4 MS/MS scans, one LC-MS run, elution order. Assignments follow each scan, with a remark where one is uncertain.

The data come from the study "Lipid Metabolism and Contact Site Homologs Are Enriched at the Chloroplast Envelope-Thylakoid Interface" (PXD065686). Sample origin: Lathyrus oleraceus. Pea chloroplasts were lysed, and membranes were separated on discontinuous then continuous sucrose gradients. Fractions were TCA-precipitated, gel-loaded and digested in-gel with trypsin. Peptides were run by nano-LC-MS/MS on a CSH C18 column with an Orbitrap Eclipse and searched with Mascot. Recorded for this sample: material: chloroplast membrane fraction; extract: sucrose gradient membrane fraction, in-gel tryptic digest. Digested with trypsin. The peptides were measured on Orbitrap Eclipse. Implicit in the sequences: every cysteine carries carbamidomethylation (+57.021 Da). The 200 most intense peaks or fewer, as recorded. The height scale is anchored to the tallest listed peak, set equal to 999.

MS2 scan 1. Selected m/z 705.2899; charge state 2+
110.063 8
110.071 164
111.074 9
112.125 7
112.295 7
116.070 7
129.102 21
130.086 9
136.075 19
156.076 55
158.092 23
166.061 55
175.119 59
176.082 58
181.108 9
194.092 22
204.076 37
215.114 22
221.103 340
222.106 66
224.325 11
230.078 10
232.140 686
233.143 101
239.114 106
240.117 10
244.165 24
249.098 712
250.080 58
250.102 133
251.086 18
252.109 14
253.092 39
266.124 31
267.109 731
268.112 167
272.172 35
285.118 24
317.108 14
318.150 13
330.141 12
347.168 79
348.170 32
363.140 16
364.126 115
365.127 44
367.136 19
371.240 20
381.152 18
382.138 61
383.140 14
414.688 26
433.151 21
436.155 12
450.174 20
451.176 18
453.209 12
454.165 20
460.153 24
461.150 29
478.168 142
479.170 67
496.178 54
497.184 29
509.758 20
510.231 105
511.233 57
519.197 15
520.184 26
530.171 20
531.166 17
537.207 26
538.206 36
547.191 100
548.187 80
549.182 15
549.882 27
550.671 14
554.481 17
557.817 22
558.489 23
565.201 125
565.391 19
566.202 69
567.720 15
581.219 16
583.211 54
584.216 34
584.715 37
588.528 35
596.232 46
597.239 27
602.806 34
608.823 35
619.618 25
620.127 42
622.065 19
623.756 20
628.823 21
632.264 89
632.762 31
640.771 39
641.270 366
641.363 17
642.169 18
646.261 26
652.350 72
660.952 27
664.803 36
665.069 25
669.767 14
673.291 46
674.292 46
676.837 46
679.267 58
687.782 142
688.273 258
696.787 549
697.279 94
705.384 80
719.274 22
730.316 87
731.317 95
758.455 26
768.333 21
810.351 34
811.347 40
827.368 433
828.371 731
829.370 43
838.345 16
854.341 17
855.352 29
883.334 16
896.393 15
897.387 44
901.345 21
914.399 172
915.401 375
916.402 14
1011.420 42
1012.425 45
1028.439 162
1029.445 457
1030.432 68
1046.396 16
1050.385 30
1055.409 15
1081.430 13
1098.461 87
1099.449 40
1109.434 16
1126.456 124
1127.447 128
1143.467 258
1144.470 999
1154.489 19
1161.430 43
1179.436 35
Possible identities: {"EHN(deam)NSPGYYDGR": "98%"}
Peak assignments: 175.12 y1, 232.14 y2, 347.17 y3, 510.23 y4, 673.29 y5, 730.32 y6, 827.37 y7, 914.40 y8, 1028.44 y9, 1143.47 y10, 640.77 y11 2+, 267.11 b2, 382.14 b3, 496.18 b4, 583.21 b5, 158.09 y1-NH3, 215.11 y2-NH3, 330.14 y3-NH3, 810.35 y7-NH3, 896.39 y8-H2O, 1011.42 y9-NH3, 1126.46 y10-NH3, 249.10 b2-H2O, 364.13 b3-H2O, 478.17 b4-H2O, 565.20 b5-H2O, 719.27 b7-H2O, 1046.40 b9-NH3, 239.11 a2, 230.08 int N(deam)N, 253.09 int HN(deam), 317.11 int N(deam)NS, 367.14 int HN(deam)N, 454.17 int HN(deam)NS, 596.23 int PGYYD, 110.07 imm H, 136.08 imm Y, 111.07 imm H iso1, 233.14 y2 iso1, 240.12 a2 iso1, 250.10 b2-H2O iso1, 268.11 b2 iso1, 348.17 y3 iso1, 365.13 b3-H2O iso1, 383.14 b3 iso1, 479.17 b4-H2O iso1, 497.18 b4 iso1, 511.23 y4 iso1, 566.20 b5-H2O iso1, 584.22 b5 iso1, 597.24 int PGYYD iso1, 1012.43 y9-NH3 iso1

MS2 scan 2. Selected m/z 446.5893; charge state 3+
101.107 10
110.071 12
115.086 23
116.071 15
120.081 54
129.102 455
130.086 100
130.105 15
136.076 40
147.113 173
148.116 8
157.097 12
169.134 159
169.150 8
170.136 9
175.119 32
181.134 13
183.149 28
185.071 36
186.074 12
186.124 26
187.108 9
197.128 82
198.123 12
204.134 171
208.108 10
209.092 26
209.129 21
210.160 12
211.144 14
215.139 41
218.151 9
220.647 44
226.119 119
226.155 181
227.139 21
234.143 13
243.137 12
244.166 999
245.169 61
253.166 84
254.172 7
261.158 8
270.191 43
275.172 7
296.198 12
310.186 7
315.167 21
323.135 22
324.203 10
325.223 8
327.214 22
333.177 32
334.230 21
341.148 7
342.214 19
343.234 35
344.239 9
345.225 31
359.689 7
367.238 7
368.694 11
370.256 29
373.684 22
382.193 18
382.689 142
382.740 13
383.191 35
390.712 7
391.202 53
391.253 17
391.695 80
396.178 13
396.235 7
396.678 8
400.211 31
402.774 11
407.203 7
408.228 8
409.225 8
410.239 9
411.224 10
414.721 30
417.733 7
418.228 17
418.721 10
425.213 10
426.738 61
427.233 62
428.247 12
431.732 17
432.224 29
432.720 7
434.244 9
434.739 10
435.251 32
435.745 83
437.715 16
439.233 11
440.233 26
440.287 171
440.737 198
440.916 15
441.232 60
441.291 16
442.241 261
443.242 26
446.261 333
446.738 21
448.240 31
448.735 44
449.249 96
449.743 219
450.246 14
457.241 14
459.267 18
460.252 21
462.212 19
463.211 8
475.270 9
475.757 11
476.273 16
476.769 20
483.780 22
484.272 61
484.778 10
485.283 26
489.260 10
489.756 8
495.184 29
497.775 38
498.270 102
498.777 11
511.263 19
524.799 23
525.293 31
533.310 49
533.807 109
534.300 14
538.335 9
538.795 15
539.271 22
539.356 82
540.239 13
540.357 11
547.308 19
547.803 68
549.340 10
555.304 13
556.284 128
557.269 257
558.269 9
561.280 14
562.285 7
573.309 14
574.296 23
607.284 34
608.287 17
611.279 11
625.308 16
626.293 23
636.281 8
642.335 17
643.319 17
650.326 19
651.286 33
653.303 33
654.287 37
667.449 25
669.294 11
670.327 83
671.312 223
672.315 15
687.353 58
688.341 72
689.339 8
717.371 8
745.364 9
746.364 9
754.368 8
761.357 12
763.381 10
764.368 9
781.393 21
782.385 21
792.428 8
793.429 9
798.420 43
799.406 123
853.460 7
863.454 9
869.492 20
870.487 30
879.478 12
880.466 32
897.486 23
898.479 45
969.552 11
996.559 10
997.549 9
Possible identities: {"LYYEGRIVVPK at M+1": "90%"}
Peak assignments: 147.11 y1, 244.17 y2, 343.23 y3, 782.39 b6, 391.70 b6 2+, 448.24 b7 2+, 497.78 b8 2+, 547.31 b9 2+, 129.10 y1-H2O, 130.09 y1-NH3, 226.16 y2-H2O, 227.14 y2-NH3, 325.22 y3-H2O, 764.37 b6-H2O, 382.69 b6-H2O 2+, 439.23 b7-H2O 2+, 489.26 b8-NH3 2+, 538.80 b9-NH3 2+, 446.26 p 3+, 296.20 int VVP, 327.21 int GRI, 101.11 imm K, 136.08 imm Y, 130.11 y1-H2O iso1, 148.12 y1 iso1, 245.17 y2 iso1, 344.24 y3 iso1, 383.19 b6-H2O 2+ iso1

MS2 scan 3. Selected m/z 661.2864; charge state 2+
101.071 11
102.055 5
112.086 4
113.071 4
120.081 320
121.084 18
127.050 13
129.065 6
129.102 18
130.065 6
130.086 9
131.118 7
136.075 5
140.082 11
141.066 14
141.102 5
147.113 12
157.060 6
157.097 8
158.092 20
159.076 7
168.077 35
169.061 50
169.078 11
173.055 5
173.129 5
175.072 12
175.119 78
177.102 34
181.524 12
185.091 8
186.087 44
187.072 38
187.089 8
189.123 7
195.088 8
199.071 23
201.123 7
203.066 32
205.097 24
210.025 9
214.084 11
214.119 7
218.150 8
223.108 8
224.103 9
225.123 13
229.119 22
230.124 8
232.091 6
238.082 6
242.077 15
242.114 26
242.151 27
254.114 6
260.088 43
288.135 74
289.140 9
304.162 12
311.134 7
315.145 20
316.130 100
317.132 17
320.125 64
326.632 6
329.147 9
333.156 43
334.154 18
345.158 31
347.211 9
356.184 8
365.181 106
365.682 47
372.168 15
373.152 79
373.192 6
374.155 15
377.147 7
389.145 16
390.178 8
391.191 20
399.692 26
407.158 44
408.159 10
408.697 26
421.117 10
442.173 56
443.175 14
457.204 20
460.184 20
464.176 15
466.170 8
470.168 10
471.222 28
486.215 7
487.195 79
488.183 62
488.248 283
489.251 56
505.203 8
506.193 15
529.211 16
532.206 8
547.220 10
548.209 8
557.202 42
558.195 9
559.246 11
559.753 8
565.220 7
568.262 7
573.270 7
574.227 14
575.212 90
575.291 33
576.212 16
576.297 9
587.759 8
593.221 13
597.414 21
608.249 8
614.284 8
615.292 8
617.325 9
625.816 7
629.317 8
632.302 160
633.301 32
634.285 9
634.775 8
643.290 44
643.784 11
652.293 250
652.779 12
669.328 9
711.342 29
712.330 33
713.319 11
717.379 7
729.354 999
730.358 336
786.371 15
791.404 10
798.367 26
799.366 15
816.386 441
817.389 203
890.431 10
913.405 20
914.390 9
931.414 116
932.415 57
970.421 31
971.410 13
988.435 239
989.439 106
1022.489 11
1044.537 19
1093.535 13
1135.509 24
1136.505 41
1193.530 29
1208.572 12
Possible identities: {"QGFGDSPGSPSER at M+1": "65%", "Q(deam)GFGDSPGSPSER": "25%"}
Deamidation and a 13C precursor both add about 1 Da.
Peak assignments under the best match: 175.12 y1, 304.16 y2, 391.19 y3, 488.25 y4, 632.30 y6, 729.35 y7, 365.18 y7 2+, 816.39 y8, 408.70 y8 2+, 931.41 y9, 988.44 y10, 1135.51 y11, 186.09 b2, 333.16 b3, 390.18 b4, 505.20 b5, 471.22 y4-NH3, 711.34 y7-H2O, 712.33 y7-NH3, 399.69 y8-H2O 2+, 913.41 y9-H2O, 914.39 y9-NH3, 457.20 y9-H2O 2+, 970.42 y10-H2O, 971.41 y10-NH3, 559.25 y11-H2O 2+, 587.76 y12-H2O 2+, 168.08 b2-H2O, 169.06 b2-NH3, 315.15 b3-H2O, 316.13 b3-NH3, 372.17 b4-H2O, 373.15 b4-NH3, 487.20 b5-H2O, 488.18 b5-NH3, 574.23 b6-H2O, 575.21 b6-NH3, 101.07 a1, 158.09 a2, 157.10 int SP-CO, 173.06 int GD, 175.07 int DS-CO, 177.10 int GF-CO, 185.09 int SP, 203.07 int DS, 205.10 int GF, 224.10 int SPG-H2O, 242.08 int GDS-H2O, 242.11 int SPG, 260.09 int GDS, 320.13 int FGD, 329.15 int SPGS, 377.15 int GFGD, 407.16 int FGDS, 102.06 imm E, 112.09 imm R-NH3, 120.08 imm F, 121.08 imm F iso1, 187.09 b2 iso1, 317.13 b3-NH3 iso1, 365.68 y7 2+ iso1, 374.16 b4-NH3 iso1, 408.16 int FGDS iso1, 489.25 y4 iso1, 559.75 y11-H2O 2+ iso1, 576.21 b6-NH3 iso1, 633.30 y6 iso1, 730.36 y7 iso1, 817.39 y8 iso1, 932.42 y9 iso1, 989.44 y10 iso1, 1136.51 y11 iso1

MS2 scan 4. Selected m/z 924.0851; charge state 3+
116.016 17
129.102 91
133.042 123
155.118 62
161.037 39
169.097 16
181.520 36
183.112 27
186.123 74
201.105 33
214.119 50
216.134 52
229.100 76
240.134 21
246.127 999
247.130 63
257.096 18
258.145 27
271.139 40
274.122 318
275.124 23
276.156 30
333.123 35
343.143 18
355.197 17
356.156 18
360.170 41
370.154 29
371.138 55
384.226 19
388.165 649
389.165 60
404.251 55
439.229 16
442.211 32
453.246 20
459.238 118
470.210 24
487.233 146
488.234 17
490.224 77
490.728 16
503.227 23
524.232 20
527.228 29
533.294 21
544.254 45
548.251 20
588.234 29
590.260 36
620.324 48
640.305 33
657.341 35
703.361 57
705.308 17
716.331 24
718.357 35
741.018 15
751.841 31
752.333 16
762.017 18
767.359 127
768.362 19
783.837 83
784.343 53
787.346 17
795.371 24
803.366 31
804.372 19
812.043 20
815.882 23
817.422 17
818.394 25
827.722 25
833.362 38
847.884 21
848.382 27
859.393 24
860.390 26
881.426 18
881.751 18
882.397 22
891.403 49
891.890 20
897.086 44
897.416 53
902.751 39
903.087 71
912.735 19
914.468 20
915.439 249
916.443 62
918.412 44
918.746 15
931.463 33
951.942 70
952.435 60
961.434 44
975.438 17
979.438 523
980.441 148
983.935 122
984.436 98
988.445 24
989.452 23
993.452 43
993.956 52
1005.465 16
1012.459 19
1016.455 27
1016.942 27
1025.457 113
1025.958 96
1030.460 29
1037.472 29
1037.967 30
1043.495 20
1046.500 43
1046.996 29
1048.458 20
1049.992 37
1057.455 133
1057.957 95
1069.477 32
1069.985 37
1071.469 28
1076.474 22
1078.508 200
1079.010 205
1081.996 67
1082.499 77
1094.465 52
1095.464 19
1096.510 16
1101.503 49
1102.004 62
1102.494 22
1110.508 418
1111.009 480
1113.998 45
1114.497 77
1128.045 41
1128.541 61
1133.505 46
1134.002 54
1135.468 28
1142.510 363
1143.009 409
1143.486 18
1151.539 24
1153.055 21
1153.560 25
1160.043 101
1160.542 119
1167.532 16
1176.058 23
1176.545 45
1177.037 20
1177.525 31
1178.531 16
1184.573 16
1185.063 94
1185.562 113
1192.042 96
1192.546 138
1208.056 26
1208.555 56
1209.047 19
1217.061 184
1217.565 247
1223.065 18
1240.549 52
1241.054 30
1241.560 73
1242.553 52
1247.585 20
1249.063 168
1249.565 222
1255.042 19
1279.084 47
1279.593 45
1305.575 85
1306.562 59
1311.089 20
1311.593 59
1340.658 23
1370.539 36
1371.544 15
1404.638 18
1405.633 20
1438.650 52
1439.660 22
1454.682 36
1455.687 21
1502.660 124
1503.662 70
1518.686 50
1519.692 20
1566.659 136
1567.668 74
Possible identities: {"CINVGLMGQSKPVEM(diox)DPDM(ox)SEKEK": "80%", "CINVGLM(ox)GQSKPVEM(diox)DPDMSEKEK": "10%"}
These differ only in where the modification sits.
Peak assignments under the best match: 276.16 y2, 404.25 y3, 533.29 y4, 620.32 y5, 767.36 y6, 979.44 y8, 490.22 y8 2+, 1094.47 y9, 1057.46 y18 2+, 1114.00 y19 2+, 1142.51 y20 2+, 1192.04 y21 2+, 1249.06 y22 2+, 274.12 b2, 388.17 b3, 487.23 b4, 544.25 b5, 657.34 b6, 129.10 y1-H2O, 258.15 y2-H2O, 703.36 y6-CH4SO, 915.44 y8-CH4SO, 961.43 y8-H2O, 1025.46 y18-CH4SO 2+, 1048.46 y18-H2O 2+, 1082.00 y19-CH4SO 2+, 1110.51 y20-CH4SO 2+, 1133.51 y20-H2O 2+, 1160.04 y21-CH4SO 2+, 1217.06 y22-CH4SO 2+, 1240.55 y22-NH3 2+, 370.15 b3-H2O, 371.14 b3-NH3, 470.21 b4-NH3, 527.23 b5-NH3, 640.31 b6-NH3, 133.04 a1, 246.13 a2, 360.17 a3, 459.24 a4, 902.75 p-CH4SO 3+, 918.41 p-NH3 3+, 186.12 int NV-CO, 214.12 int NV, 216.13 int SK, 271.14 int NVG, 384.23 int INVG, 247.13 a2 iso1, 275.12 b2 iso1, 389.17 b3 iso1, 488.23 b4 iso1, 490.73 y8 2+ iso1, 768.36 y6 iso1, 903.09 p-CH4SO 3+ iso1, 916.44 y8-CH4SO iso1, 918.75 p-NH3 3+ iso1, 980.44 y8 iso1, 1025.96 y18-CH4SO 2+ iso1, 1057.96 y18 2+ iso1, 1082.50 y19-CH4SO 2+ iso1, 1095.46 y9 iso1, 1111.01 y20-CH4SO 2+ iso1, 1114.50 y19 2+ iso1, 1134.00 y20-H2O 2+ iso1, 1143.01 y20 2+ iso1, 1160.54 y21-CH4SO 2+ iso1, 1192.55 y21 2+ iso1, 1217.57 y22-CH4SO 2+ iso1, 1241.05 y22-NH3 2+ iso1, 1241.56 y22-NH3 2+ iso2, 1249.57 y22 2+ iso1